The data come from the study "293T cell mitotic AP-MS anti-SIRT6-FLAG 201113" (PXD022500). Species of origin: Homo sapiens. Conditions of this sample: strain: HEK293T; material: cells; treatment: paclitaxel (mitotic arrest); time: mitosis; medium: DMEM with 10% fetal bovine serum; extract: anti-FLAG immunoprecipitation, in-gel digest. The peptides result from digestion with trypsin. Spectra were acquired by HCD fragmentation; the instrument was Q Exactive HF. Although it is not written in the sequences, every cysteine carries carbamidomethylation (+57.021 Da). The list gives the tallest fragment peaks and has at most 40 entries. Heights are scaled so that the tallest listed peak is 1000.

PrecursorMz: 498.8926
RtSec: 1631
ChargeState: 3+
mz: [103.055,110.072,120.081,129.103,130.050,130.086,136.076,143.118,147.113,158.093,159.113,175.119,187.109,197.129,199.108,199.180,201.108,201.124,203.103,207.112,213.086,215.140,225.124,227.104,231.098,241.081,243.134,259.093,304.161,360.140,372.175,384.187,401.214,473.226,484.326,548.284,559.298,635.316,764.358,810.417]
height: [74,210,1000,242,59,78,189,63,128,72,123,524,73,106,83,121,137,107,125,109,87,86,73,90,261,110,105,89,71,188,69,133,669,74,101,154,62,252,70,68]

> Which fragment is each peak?
y1+ +R at 175.119, y2+ +E at 304.161, y3+ +P at 401.214, y4+ +F at 548.284, y5+ +S at 635.316, y6+ +E at 764.358, b2+ +TE at 231.098, b3+ +E at 360.140, b4+ +L at 473.226, y1-NH3+ at 158.093, y3-NH3+ at 384.187, b2-H2O+ at 213.086, a2+ at 203.103, internal PE-CO at 199.108, internal EL-CO at 215.140, internal EL-H2O at 225.124, internal PE at 227.104, internal EE-H2O at 241.081, internal EL at 243.134, internal EE at 259.093, internal EEL at 372.175, immonium F at 120.081

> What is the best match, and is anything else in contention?
TEELEEESFPER
Estimated probability: 0.99

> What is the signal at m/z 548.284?
You are looking at y4+ at m/z 548.284, which corresponds to the last 4 residues (FPER), charge 1+.

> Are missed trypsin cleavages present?
Zero missed sites.

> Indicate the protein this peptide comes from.
Thyroid hormone receptor-associated protein 3 (THRAP3, Q9Y2W1), residues 487 to 498.